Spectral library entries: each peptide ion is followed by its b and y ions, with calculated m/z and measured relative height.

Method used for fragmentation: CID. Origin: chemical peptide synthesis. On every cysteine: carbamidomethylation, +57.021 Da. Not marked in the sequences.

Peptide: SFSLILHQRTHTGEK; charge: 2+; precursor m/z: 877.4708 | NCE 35
  276.16=2 y2+
  322.14=1 b3+
  333.18=8 y3+
  434.22=15 y4+
  435.22=6 b4+
  463.76=1 b8++
  547.28=3 y9++
  548.31=9 b5+
  571.28=13 y5+
  592.33=3 b10++
  603.82=9 y10++
  660.36=16 y11++
  660.86=16 b11++
  661.39=13 b6+
  672.33=12 y6+
  711.39=8 b12++
  716.90=11 y12++
  739.90=20 b13++
  760.42=15 y13++
  798.45=30 b7+
  804.42=100 b14++
  828.43=40 y7+
  926.51=13 b8+
  956.49=27 y8+
  1082.61=8 b9+
  1093.55=47 y9+
  1183.66=10 b10+
  1206.63=30 y10+
  1319.72=11 y11+
  1320.72=31 b11+
  1421.76=2 b12+
  1478.79=2 b13+
  1519.83=3 y13+
  1607.83=3 b14+

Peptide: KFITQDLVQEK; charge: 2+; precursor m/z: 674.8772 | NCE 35
  276.16=18 y2+
  276.17=18 b2+
  309.68=1 b5++
  367.20=1 b6++
  389.25=16 b3+
  404.21=14 y3+
  423.74=1 b7++
  430.23=1 y7++
  473.27=4 b8++
  480.75=3 y8++
  490.30=10 b4+
  503.28=18 y4+
  537.30=1 y9++
  537.30=1 b9++
  601.82=11 b10++
  610.83=6 y10++
  616.37=53 y5+
  618.36=8 b5+
  731.39=29 y6+
  733.39=36 b6+
  846.47=15 b7+
  859.45=24 y7+
  945.54=41 b8+
  960.50=95 y8+
  1073.58=100 y9+
  1073.60=100 b9+
  1202.64=24 b10+
  1220.65=90 y10+

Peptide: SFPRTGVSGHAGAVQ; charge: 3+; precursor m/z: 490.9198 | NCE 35
  147.08=3 y1+
  235.11=10 b2+
  246.14=1 y2+
  291.65=1 y6++
  295.16=1 b5++
  317.18=1 y3+
  323.67=1 b6++
  332.16=1 b3+
  363.68=1 y8++
  373.20=2 b7++
  374.20=1 y4+
  413.21=4 y9++
  416.72=1 b8++
  445.23=1 b9++
  445.24=1 y5+
  513.76=1 b10++
  549.28=1 b11++
  570.30=1 y12++
  577.79=1 b12++
  582.30=1 y6+
  589.31=1 b5+
  613.31=12 b13++
  618.83=52 y13++
  639.32=1 y7+
  646.33=1 b6+
  662.84=100 b14++
  692.36=1 y14++
  726.35=2 y8+
  745.40=1 b7+
  825.42=1 y9+
  882.44=1 y10+
  889.45=1 b9+
  1026.51=1 b10+

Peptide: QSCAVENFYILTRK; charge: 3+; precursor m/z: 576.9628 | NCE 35
  216.10=1 b2+
  259.18=1 y4++
  303.21=1 y2+
  315.72=2 y5++
  376.13=2 b3+
  397.25=3 y6++
  404.26=4 y3+
  447.17=2 b4+
  470.78=5 y7++
  517.35=12 y4+
  527.81=10 y8++
  546.23=3 b5+
  592.33=74 y9++
  630.43=10 y5+
  641.86=100 y10++
  675.28=1 b6+
  677.38=69 y11++
  757.40=17 y12++
  789.32=1 b7+
  791.89=3 b13++
  793.49=6 y6+
  800.91=9 y13++
  936.39=1 b8+
  940.56=3 y7+
  1054.60=1 y8+
  1099.45=1 b9+

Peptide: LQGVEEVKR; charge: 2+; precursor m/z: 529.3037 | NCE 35
  175.12=3 y1+
  242.15=18 b2+
  299.17=6 b3+
  303.21=2 y2+
  330.69=1 y5++
  380.22=1 y6++
  398.24=3 b4+
  402.28=5 y3+
  408.73=20 y7++
  442.25=1 b8++
  472.76=16 y8++
  531.32=1 y4+
  656.33=1 b6+
  660.37=27 y5+
  755.39=3 b7+
  759.44=6 y6+
  816.46=100 y7+
  883.49=1 b8+
  944.52=1 y8+

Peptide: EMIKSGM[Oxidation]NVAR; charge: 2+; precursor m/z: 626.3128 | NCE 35
  175.12=1 y1+
  246.16=3 y2+
  261.09=15 b2+
  295.15=1 b5++
  323.67=1 b6++
  332.17=1 y6++
  345.22=2 y3+
  374.17=8 b3+
  439.73=32 y8++
  454.20=1 b8++
  459.27=4 y4+
  496.27=39 y9++
  502.27=6 b4+
  561.79=26 y10++
  589.30=12 b5+
  606.30=4 y5+
  646.32=3 b6+
  663.32=31 y6+
  750.36=100 y7+
  793.36=1 b7+
  878.45=31 y8+
  907.40=1 b8+
  991.54=8 y9+
  1006.47=1 b9+
  1077.51=4 b10+
  1122.58=1 y10+

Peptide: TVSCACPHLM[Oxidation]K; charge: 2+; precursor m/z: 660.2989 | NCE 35
  201.12=4 b2+
  288.16=1 b3+
  294.15=5 y2+
  401.19=1 y6++
  407.23=6 y3+
  448.19=1 b4+
  457.19=1 b8++
  516.72=8 y8++
  519.22=3 b5+
  544.29=4 y4+
  560.24=100 y9++
  587.25=2 b10++
  609.78=3 y10++
  641.34=32 y5+
  679.25=3 b6+
  776.31=1 b7+
  801.37=14 y6+
  872.41=15 y7+
  913.37=6 b8+
  1026.45=11 b9+
  1032.44=5 y8+
  1119.47=25 y9+
  1173.48=8 b10+
  1218.54=1 y10+

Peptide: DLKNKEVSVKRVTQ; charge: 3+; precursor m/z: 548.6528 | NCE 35
  179.11=1 b3++
  229.12=5 b2+
  236.13=1 b4++
  248.12=5 y2+
  252.15=1 y4++
  300.18=1 b5++
  347.19=2 y3+
  357.21=7 b3+
  364.70=3 b6++
  365.73=9 y6++
  414.23=6 b7++
  457.75=6 b8++
  471.26=10 b4+
  503.29=20 y4+
  507.28=5 b9++
  523.30=15 y9++
  571.33=7 b10++
  587.35=20 y10++
  599.35=12 b5+
  631.39=46 y5+
  644.37=100 y11++
  649.38=7 b11++
  698.92=13 b12++
  708.42=70 y12++
  728.39=23 b6+
  730.46=20 y6+
  749.44=32 b13++
  817.49=27 y7+
  827.46=7 b7+
  914.49=3 b8+
  916.56=10 y8+
  1013.56=3 b9+
  1045.60=5 y9+
  1141.66=1 b10+
  1173.69=1 y10+
  1287.74=1 y11+

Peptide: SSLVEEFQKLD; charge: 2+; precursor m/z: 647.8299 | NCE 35
  247.13=6 y2+
  288.16=3 b3+
  325.68=1 y5++
  375.22=13 y3+
  387.22=9 b4+
  390.20=1 y6++
  503.28=6 y4+
  504.26=3 y8++
  516.27=13 b5+
  524.77=100 b9++
  560.80=3 y9++
  581.31=52 b10++
  604.31=7 y10++
  779.39=7 y6+
  792.38=7 b7+
  908.44=10 y7+
  920.44=20 b8+
  1007.50=4 y8+
  1048.53=57 b9+
  1120.59=1 y9+
  1161.61=2 b10+

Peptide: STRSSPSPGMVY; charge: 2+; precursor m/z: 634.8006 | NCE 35
  182.08=1 y1+
  189.09=1 b2+
  281.15=8 y2+
  308.66=1 b6++
  345.19=1 b3+
  352.17=1 b7++
  400.70=1 b8++
  412.19=1 y3+
  429.21=1 b9++
  432.22=1 b4+
  469.21=1 y4+
  494.73=17 b10++
  519.25=6 b5+
  540.76=1 y10++
  544.26=100 b11++
  566.26=24 y5+
  591.28=1 y11++
  616.30=4 b6+
  653.30=1 y6+
  703.34=27 b7+
  750.35=4 y7+
  800.39=1 b8+
  837.38=1 y8+
  857.41=1 b9+
  924.41=1 y9+
  988.45=21 b10+
  1080.51=1 y10+
  1087.52=4 b11+